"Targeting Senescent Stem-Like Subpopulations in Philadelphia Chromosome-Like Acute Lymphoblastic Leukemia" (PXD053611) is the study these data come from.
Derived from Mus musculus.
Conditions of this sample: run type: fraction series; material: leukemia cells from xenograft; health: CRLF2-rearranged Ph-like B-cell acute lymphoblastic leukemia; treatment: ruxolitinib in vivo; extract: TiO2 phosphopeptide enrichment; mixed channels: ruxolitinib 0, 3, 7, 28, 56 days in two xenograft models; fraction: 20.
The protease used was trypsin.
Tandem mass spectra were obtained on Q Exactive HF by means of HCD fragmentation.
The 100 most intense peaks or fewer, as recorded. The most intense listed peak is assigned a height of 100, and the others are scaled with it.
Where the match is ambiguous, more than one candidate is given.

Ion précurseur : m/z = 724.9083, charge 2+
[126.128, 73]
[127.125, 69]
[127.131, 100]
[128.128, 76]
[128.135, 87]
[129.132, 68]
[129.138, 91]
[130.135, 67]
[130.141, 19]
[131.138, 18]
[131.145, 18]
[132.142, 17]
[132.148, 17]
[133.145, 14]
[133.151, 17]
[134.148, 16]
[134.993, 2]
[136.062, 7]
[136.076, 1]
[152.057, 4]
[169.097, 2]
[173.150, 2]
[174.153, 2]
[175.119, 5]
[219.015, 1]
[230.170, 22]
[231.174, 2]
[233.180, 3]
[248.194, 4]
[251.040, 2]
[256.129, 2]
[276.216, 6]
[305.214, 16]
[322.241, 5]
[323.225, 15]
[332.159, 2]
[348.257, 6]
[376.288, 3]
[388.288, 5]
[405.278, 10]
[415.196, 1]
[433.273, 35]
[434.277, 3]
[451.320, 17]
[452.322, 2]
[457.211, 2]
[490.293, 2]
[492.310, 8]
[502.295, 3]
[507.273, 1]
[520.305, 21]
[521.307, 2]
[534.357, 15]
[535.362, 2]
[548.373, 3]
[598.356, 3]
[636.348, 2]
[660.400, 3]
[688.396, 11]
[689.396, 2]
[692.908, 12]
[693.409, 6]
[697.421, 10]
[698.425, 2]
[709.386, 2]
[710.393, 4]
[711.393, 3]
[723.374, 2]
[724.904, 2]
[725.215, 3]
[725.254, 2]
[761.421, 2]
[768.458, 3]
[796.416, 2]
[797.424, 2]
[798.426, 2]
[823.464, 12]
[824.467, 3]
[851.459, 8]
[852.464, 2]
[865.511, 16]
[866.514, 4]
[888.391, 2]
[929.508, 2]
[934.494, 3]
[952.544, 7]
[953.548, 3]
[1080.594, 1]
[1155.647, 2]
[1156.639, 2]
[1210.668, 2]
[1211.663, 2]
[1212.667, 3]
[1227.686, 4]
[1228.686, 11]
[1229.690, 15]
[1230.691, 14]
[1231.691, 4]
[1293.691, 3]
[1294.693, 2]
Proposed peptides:
1) (tmtpro)-QSPAYM(ox)K(tmtpro): 99%
Modifications: a TMTpro tag on the N-terminus, oxidation on M6 and a TMTpro tag on K7 | Calculated mass: 1447.7990 Da | Precursor error: +2.1 ppm | Intensity explained: 84% | Bonds covered: 5 of 6 | Taxon: Mus musculus | Residues the ladder does not order: P3-A4
Ion assignments:
y1 +K(tmtpro)	451.320
y2 +M(ox)	598.356
y3 +Y	761.421
y5 +PA	929.508
b1 +(tmtpro)-Q	433.273
b2 +S	520.305
b4 +PA	688.396
b5 +Y	851.459
y2-64	534.357
y3-64	697.421
y4-64	768.458
y5-64	865.511
y6-64	952.544
b2-18	502.295
b6-64	934.494
a1	405.278
a2	492.310
a4	660.400
a5	823.464
prec-64^2+	692.908
prec^2+	724.904
int. SPA	256.129
int. PAY	332.159
immonium Y	136.076
intact tag	305.214
reporter	126.128
reporter	127.125
reporter	127.131
reporter	128.128
reporter	128.135
reporter	129.132
reporter	129.138
reporter	130.135
reporter	130.141
reporter	131.138
reporter	131.145
reporter	132.142
reporter	132.148
reporter	133.145
reporter	133.151
reporter	134.148
b1 M+1	434.277
y1 M+1	452.322
b2 M+1	521.307
y2-64 M+1	535.362
b4 M+1	689.396
prec-64^2+ M+1	693.409
y3-64 M+1	698.425
a5 M+1	824.467
b5 M+1	852.464
y5-64 M+1	866.514
y6-64 M+1	953.548